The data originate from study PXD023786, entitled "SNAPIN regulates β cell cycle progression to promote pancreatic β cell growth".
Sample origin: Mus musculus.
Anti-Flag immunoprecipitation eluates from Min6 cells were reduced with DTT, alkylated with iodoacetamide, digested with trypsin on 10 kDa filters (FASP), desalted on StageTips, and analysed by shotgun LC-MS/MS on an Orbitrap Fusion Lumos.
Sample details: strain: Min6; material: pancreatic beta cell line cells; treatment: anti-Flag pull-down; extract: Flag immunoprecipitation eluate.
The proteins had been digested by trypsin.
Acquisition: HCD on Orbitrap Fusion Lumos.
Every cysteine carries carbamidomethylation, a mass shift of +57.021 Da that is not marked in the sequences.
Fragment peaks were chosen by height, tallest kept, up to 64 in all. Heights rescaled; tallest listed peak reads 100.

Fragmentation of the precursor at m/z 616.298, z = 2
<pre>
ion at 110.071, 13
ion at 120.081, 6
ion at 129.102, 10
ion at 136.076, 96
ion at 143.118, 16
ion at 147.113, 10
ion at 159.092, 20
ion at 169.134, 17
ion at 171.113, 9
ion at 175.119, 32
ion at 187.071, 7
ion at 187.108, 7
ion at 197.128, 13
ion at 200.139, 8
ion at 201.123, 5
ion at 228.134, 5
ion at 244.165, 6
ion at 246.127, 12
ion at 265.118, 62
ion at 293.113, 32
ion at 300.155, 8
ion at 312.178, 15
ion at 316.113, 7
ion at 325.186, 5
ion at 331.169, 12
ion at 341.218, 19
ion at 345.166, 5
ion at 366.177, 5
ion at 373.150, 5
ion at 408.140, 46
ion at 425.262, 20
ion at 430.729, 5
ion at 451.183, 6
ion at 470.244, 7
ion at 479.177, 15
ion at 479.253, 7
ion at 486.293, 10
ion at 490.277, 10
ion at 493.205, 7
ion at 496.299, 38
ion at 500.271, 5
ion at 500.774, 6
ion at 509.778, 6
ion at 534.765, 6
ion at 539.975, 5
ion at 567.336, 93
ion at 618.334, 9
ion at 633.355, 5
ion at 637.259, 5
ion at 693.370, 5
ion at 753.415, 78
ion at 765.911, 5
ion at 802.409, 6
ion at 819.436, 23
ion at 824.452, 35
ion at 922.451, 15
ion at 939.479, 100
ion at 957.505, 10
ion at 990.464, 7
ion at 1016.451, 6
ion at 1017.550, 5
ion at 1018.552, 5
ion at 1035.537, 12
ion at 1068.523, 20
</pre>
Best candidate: YEDAWAALHR
Posterior probability: 0.99
Other candidates: none found
Mods: none
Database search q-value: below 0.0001
Organism: Mus musculus
Neutral mass: 1230.581 Da
Order not fixed by the main ion series: none
Fragment matches: 175.119 -> y1, 312.178 -> y2, 425.262 -> y3, 496.299 -> y4, 567.336 -> y5, 753.415 -> y6, 824.452 -> y7, 939.479 -> y8, 470.244 -> y8²⁺, 1068.523 -> y9, 534.765 -> y9²⁺, 293.113 -> b2, 408.140 -> b3, 479.177 -> b4, 922.451 -> y8-NH3, 265.118 -> a2, 451.183 -> a4, 187.071 -> internal DA, 316.113 -> internal EDA, 373.150 -> internal DAW, 110.071 -> imm(H), 136.076 -> imm(Y), 159.092 -> imm(W)